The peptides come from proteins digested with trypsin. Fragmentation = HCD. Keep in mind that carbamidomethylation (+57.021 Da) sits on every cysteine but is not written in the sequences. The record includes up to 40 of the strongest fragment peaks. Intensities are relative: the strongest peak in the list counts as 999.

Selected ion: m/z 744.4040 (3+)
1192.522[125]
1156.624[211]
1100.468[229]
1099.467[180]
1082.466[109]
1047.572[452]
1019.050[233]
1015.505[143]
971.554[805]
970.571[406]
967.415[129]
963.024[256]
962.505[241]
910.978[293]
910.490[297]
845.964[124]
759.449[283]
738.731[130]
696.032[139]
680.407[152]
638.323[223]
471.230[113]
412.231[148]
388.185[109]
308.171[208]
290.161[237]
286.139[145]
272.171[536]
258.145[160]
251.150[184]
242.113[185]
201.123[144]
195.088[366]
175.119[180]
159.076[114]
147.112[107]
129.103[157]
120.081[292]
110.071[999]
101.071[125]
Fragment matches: 147.112 y1+ +K, 412.231 y3+ +HQ, 759.449 y13++, 962.505 y17++, 1019.050 y18++ +L, 1047.572 y19++ +G, 195.088 b2+ +HG, 308.171 b3+ +L, 471.230 b4+ +Y, 845.964 b16++, 910.490 b17++ +E, 129.103 y1-H2O+, 258.145 y2-NH3+, 290.161 b3-H2O+, 738.731 prec-NH3+++, 286.139 GDI internal, 101.071 imm Q, 110.071 imm H
Putative peptide: HGLYAGDIALRPEILAEHQK
Certainty: high, 90%
Alternative assignments: none in contention
Modifications: none; Intensity explained: 47%; Bond coverage: 8 of 19; Neutral mass: 2230.190 Da; Cleavage: one end was not made by the enzyme; Order taken from the database: A5-D7, I8-A16, H18-Q19